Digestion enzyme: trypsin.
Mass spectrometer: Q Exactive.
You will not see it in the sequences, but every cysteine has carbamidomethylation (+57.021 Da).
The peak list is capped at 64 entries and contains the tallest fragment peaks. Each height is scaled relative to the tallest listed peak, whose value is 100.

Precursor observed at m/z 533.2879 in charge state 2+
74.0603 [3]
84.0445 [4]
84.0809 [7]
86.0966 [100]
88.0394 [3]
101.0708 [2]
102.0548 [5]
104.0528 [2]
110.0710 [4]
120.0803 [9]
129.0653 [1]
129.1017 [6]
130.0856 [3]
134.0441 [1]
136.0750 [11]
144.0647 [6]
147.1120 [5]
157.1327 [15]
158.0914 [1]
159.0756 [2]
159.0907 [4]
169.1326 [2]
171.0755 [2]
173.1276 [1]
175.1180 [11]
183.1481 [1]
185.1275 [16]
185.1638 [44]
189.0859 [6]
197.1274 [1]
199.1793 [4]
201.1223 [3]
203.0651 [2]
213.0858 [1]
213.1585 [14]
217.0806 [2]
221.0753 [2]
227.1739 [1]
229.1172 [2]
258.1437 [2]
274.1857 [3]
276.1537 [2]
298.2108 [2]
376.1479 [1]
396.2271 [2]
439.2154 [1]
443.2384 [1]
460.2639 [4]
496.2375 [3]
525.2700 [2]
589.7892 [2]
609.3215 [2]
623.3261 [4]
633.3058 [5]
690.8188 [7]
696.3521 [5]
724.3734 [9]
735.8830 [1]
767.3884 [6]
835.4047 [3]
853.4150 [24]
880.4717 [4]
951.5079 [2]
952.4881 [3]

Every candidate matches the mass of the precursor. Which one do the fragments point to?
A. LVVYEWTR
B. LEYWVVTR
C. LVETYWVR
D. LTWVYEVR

Answer: C
b and y ion matches: 4 for A, 2 for B, 8 for C and 3 for D.

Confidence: confident, 99%
What each peak is:
74.0603  imm. T
84.0445  imm. E-H2O
86.0966  imm. L/I
102.0548  imm. E
136.0750  imm. Y
158.0914  y1-NH3
159.0907  imm. W
175.1180  y1
185.1638  a2
201.1223  internal VE-CO
213.1585  b2
229.1172  internal VE
274.1857  y2
443.2384  y3-NH3
460.2639  y3
623.3261  y4
724.3734  y5
835.4047  y6-H2O
853.4150  y6
952.4881  y7